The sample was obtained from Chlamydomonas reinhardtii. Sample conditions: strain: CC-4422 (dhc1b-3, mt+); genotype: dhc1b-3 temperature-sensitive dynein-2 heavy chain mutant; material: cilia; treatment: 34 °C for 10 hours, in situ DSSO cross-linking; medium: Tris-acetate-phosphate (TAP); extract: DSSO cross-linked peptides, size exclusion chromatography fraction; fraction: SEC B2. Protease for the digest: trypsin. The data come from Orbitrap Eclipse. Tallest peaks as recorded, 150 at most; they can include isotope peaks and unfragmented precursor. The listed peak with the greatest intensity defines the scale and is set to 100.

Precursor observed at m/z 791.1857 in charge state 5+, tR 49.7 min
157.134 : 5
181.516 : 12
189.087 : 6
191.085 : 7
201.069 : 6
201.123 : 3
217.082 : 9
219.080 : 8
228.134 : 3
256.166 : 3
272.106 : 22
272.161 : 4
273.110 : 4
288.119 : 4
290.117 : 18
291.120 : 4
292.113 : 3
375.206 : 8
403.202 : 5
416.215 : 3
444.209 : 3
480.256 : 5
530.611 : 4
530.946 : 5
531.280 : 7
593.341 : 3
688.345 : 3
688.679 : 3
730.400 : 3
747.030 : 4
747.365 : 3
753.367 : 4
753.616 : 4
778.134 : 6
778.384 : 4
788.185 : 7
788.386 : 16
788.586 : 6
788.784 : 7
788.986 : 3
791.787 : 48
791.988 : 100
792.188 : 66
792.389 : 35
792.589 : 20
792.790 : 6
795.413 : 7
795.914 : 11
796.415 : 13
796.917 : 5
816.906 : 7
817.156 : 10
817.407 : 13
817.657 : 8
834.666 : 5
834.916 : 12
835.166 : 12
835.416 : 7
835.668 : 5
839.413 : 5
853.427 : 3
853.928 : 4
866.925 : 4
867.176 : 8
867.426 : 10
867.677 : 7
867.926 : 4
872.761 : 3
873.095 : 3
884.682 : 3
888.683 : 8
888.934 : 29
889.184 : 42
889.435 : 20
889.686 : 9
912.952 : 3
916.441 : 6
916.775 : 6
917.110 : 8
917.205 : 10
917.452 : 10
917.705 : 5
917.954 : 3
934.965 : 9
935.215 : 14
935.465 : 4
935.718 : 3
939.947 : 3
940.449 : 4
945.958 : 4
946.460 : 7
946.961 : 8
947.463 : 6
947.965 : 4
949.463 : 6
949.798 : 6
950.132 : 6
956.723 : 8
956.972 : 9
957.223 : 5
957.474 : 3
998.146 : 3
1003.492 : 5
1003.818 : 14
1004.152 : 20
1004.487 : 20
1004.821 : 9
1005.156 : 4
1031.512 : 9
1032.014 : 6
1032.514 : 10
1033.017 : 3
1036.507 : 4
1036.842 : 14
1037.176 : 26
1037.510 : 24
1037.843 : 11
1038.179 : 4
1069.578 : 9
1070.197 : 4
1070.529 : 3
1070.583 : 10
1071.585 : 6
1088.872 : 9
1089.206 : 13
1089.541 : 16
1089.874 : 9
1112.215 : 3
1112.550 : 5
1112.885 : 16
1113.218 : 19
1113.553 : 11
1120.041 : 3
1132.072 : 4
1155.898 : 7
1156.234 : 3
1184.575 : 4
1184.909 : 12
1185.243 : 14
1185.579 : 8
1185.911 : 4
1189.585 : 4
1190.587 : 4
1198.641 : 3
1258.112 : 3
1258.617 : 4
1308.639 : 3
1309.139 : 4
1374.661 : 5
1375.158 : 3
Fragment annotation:
m/z 480.256: y(4)
m/z 593.341: y(5)
m/z 730.400: y(6)
m/z 1069.578: y(9)
m/z 795.413: y(14)++
m/z 530.611: y(14)+++
m/z 945.958: y(17)++
m/z 219.080: b(2)
m/z 290.117: b(3)
m/z 403.202: b(4)
m/z 1031.512: b(20)++
m/z 201.069: b(2)-H2O
m/z 272.106: b(3)-H2O
m/z 1189.585: b(12)-H2O
m/z 191.085: a(2)
m/z 375.206: a(4)
m/z 273.110: b(3)-H2O M+1
m/z 291.120: b(3) M+1
m/z 530.946: y(14)+++ M+1
m/z 531.280: y(14)+++ M+2
m/z 795.914: y(14)++ M+1
m/z 796.415: y(14)++ M+2
m/z 796.917: y(14)++ M+3
m/z 946.460: y(17)++ M+1
m/z 946.961: y(17)++ M+2
m/z 947.463: y(17)++ M+3
m/z 1032.014: b(20)++ M+1
m/z 1032.514: b(20)++ M+2
m/z 1033.017: b(20)++ M+3
m/z 1070.583: y(9) M+1
m/z 1071.585: y(9) M+2
m/z 1190.587: b(12)-H2O M+1
Suggested sequence: MSALSEAGVVYVMTHDSIGLGEDGPTHQPIEHLASFR
Assignment confidence: 0.90
Lower-ranked matches: -
Modifications: none | Calculated monoisotopic mass: 3950.8931 Da | Precursor mass error: -0.3 ppm | Intensity explained: 17% | Bonds covered: 9 of 36 | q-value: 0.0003 | From protein: transketolase (CHLRE_02g080200v5, A8IAN1) | Observed mass: 3950.892 Da | Order not shown by the fragments: M1-S2, S5-L20, G21-D23, G24-Q28, P29-E31, A34-R37